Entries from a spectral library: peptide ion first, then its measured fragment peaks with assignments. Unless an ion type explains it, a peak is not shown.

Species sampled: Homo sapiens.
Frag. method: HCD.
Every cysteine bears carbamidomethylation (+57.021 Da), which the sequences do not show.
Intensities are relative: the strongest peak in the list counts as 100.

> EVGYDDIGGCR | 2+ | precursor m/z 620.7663
193.097	24	GY-CO internal
201.123	80	a2
211.107	20	b2-H2O
221.091	10	GY internal
229.118	15	b2
268.128	7	b3-H2O
279.097	5	YD internal
286.139	8	b3
336.118	13	GYD internal
392.169	11	y3
394.123	5	YDD internal
431.189	7	b4-H2O
449.192	73	y4
451.144	12	GYDD internal
546.221	5	b5-H2O
562.275	40	y5
661.245	4	b6-H2O
677.301	45	y6
955.386	13	y8
1012.412	100	y9
Assignment confidence: 99%